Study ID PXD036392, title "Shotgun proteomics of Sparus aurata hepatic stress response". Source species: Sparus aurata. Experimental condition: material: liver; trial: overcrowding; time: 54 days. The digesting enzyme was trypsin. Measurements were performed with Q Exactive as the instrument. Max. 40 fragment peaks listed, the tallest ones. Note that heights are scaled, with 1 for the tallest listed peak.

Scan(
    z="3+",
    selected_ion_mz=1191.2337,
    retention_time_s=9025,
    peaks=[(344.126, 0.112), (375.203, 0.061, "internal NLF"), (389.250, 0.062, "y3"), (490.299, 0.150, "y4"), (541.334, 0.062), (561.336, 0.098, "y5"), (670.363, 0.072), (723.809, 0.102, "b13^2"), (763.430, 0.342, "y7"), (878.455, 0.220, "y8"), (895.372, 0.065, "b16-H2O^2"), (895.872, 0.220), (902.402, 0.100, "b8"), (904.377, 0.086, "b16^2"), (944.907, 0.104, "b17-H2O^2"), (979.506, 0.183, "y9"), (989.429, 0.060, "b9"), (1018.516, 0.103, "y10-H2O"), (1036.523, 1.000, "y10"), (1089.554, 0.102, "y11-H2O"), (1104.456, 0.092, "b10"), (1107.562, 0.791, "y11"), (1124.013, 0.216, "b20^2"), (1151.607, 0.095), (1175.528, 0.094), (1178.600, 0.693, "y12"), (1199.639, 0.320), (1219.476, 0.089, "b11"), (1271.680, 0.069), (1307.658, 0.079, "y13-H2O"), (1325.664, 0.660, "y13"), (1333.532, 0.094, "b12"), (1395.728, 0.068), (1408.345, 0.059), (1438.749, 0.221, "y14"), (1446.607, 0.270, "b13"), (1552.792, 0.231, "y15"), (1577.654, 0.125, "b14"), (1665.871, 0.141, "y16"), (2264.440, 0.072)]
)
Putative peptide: SEVTNSHFSDDNLMETVLNLFAAGTDTTATTLR (0.99)
Modified residues: none
Formula: C151H239N41O57S
Calculated mass: 3570.6784 Da
Mass error: +0.2 ppm
Intensity explained: 84%
Protein: Uncharacterized protein (LOC115574502, A0A671X476)
Protein positions: 292-324
Neutral mass: 3570.679 Da